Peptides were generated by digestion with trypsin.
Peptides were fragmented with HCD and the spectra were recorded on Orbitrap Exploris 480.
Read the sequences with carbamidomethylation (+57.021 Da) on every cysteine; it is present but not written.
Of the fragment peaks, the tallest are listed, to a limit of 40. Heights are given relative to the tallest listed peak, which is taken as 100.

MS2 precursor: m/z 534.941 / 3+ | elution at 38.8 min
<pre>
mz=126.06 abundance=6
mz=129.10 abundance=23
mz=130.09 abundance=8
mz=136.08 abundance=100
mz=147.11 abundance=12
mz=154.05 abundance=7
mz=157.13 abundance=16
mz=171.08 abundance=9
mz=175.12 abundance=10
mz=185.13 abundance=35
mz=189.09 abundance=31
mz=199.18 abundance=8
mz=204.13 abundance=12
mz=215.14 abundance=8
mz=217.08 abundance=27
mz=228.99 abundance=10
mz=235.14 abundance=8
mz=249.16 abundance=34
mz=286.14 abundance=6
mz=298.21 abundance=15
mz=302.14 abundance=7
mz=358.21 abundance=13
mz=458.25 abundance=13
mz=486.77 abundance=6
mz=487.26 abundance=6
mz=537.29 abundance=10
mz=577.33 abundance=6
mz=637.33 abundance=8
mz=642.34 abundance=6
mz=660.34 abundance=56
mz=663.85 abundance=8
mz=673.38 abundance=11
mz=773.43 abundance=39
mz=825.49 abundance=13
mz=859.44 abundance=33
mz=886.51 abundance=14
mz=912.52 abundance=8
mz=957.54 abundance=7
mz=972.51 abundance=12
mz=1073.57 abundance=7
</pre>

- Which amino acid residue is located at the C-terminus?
  Arginine (R).

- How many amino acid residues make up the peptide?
  It contains 14 residues.

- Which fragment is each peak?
  - y1 +R, 175.12
- y3 +PW, 458.25
- y5 +SK, 673.38
- y7 +GE, 859.44
- y8 +I, 972.51
- y8 2+, 486.77
- y9 +T, 1073.57
- y9 2+, 537.29
- y11 2+ +AE, 637.33
- b2 +SE, 217.08
- a2, 189.09
- internal-AET, 302.14

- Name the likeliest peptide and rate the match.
  SELAETIGESKPWR
Probability correct: 0.99

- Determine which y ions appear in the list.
  y1, y3, y5, y7, y8, y9 and y11.

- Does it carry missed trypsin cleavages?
  No missed cleavages.

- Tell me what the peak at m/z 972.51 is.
  m/z 972.51 is labelled y8, which refers to the last 8 residues (IGESKPWR), charge 1+.